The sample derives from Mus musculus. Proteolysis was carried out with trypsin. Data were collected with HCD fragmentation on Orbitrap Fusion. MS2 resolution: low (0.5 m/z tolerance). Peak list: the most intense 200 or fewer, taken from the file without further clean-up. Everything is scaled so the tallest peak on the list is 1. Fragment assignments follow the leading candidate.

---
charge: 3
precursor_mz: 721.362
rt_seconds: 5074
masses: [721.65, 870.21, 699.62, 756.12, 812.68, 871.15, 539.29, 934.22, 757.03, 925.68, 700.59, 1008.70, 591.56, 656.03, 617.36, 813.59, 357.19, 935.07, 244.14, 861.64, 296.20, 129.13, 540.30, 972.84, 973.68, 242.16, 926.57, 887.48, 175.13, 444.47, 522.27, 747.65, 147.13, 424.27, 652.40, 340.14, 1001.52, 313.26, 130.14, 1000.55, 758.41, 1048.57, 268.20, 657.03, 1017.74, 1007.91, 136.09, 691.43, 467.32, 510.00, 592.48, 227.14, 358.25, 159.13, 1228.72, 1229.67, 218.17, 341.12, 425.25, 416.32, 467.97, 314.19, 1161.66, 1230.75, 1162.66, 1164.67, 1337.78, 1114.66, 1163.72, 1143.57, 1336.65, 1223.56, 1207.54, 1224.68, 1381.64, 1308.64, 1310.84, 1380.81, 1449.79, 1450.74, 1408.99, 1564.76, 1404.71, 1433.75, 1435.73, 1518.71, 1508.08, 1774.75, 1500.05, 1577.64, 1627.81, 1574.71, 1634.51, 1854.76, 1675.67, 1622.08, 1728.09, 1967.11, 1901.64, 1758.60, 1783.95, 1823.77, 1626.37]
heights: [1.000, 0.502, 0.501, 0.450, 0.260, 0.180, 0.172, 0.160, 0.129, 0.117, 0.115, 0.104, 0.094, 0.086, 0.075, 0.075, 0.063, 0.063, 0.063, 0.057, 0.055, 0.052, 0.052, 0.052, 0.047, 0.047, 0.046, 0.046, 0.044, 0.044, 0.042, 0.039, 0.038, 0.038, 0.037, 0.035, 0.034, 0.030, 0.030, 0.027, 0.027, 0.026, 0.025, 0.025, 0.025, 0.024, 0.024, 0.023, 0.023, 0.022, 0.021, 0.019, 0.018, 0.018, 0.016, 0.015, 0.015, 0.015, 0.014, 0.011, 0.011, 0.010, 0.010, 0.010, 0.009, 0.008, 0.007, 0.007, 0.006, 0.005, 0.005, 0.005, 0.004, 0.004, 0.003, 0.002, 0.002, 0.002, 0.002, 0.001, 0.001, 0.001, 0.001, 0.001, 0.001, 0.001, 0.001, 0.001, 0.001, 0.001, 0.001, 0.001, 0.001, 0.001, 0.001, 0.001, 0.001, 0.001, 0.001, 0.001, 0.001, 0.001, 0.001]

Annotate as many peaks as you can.
y(1) +R 175.13, y(8) 887.48, y(8)^2 444.47, y(9)^2 +M 510.00, y(10)^2 +Y 591.56, y(11)^2 +E 656.03, y(12)^2 +S 699.62, y(13)^2 +L 756.12, y(14)^2 +L 812.68, y(15)^2 +D 870.21, y(16)^2 +Q 934.22, b(3) +(pyro)-QAL 296.20, b(4) +Q 424.27, b(5) +D 539.29, b(6) +L 652.40, b(15) 1574.71, y(9)-18 1000.55, y(9)-17 1001.52, b(5)-17 522.27, a(3) 268.20, Imm-Y 136.09, b(4)+i 425.25, b(5)+i 540.30

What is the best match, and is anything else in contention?
- (pyro)-QALQDLLSEYMGNAGRKER	99%

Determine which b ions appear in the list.
b3, b4, b5, b6 and b15.

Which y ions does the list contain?
y1, y8, y9, y10, y11, y12, y13, y14, y15 and y16.